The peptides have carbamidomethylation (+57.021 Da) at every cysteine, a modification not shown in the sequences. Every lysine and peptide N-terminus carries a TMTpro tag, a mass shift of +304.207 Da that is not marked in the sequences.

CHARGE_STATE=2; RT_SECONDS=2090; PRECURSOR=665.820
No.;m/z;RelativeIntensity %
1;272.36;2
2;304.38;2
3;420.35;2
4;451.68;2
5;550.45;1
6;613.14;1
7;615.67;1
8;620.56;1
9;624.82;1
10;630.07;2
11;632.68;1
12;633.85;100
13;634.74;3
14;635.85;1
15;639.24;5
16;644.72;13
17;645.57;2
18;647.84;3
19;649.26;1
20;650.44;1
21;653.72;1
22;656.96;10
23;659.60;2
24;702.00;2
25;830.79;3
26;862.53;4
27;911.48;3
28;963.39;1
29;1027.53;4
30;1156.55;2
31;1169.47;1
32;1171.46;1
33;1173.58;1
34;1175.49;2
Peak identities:
304.38 → y2
420.35 → b1
656.96 → precursor-H2O²⁺
911.48 → y7
1027.53 → b6
1156.55 → b7
Peptide call: DMSM[+15.9949]LEER - 60% or DM[+15.9949]SMLEER - 25%
These differ only in where the modification sits.
Source protein: Cytoskeleton-associated protein 5 (CKAP5, Q14008)
Precursor neutral mass: 1329.625 Da

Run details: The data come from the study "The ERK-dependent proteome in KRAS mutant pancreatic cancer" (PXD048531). The sample originates from Homo sapiens. Recorded for this sample: material: cultured cells; health: pancreatic ductal adenocarcinoma (KRAS mutant); extract: total peptides (global proteome); multiplexed conditions: SCH772984 1 uM vs vehicle (DMSO), 1 h and 24 h; fraction: 8. The digesting enzyme was trypsin. Peptides were fragmented with CID and the spectra were recorded on Orbitrap Fusion Lumos. Expect fragment mass errors of up to 0.5 m/z.